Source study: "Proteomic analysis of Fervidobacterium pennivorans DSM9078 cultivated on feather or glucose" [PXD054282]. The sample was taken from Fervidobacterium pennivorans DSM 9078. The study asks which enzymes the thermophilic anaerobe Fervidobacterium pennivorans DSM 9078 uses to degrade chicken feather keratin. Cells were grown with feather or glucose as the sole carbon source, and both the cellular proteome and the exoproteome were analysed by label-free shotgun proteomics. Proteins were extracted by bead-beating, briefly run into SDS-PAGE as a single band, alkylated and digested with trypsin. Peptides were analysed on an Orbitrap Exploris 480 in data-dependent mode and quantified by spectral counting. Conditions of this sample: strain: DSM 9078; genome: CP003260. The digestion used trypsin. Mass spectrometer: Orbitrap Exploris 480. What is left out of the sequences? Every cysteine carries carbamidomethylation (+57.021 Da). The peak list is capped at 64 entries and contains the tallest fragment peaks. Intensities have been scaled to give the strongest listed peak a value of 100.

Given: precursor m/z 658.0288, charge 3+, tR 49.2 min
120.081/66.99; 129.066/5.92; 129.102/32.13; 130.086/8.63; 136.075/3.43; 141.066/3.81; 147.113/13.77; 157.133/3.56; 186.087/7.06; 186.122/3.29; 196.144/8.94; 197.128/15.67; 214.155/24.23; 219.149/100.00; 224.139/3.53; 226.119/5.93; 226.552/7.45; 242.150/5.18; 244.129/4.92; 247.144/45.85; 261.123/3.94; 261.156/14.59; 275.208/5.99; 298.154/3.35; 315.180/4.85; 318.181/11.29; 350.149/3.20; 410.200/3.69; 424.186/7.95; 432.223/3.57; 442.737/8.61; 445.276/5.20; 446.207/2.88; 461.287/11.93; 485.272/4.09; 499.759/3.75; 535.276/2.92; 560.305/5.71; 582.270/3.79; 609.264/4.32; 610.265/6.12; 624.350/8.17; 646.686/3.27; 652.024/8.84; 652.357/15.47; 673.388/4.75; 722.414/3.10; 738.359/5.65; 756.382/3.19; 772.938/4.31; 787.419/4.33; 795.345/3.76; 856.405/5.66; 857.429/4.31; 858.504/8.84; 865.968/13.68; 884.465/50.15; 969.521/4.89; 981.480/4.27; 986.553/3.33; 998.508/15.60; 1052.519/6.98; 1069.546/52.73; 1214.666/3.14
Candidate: QIADTTKDLQGKIDAINK
Probability correct: 99%
Modifications: none | Elemental formula: C84H146N24O30 | Matched intensity: 26% | Protein: S-layer protein (Ferpe_1923, H9UEM9) | Position in protein: 172-189 | Species: Fervidobacterium pennivorans
Peak identities:
120.081/66.99 = none; 129.066/5.92 = none; 129.102/32.13 = y1-H2O+; 130.086/8.63 = y1-NH3+; 136.075/3.43 = none; 141.066/3.81 = none; 147.113/13.77 = y1+; 157.133/3.56 = none; 186.087/7.06 = none; 186.122/3.29 = none; 196.144/8.94 = none; 197.128/15.67 = none; 214.155/24.23 = a2+; 219.149/100.00 = none; 224.139/3.53 = b2-H2O+; 226.119/5.93 = none; 226.552/7.45 = none; 242.150/5.18 = b2+; 244.129/4.92 = y2-NH3+; 247.144/45.85 = none; 261.123/3.94 = none; 261.156/14.59 = y2+; 275.208/5.99 = none; 298.154/3.35 = none; 315.180/4.85 = none; 318.181/11.29 = none; 350.149/3.20 = none; 410.200/3.69 = b4-H2O+; 424.186/7.95 = none; 432.223/3.57 = none; 442.737/8.61 = none; 445.276/5.20 = y4+; 446.207/2.88 = none; 461.287/11.93 = none; 485.272/4.09 = y9-NH3++; 499.759/3.75 = none; 535.276/2.92 = none; 560.305/5.71 = y5+; 582.270/3.79 = none; 609.264/4.32 = none; 610.265/6.12 = none; 624.350/8.17 = none; 646.686/3.27 = none; 652.024/8.84 = precursor-H2O+++; 652.357/15.47 = precursor-NH3+++; 673.388/4.75 = y6+; 722.414/3.10 = y13++; 738.359/5.65 = none; 756.382/3.19 = none; 772.938/4.31 = y14++; 787.419/4.33 = none; 795.345/3.76 = none; 856.405/5.66 = b8-NH3+; 857.429/4.31 = none; 858.504/8.84 = y8+; 865.968/13.68 = y16++; 884.465/50.15 = none; 969.521/4.89 = none; 981.480/4.27 = none; 986.553/3.33 = none; 998.508/15.60 = none; 1052.519/6.98 = none; 1069.546/52.73 = none; 1214.666/3.14 = y11+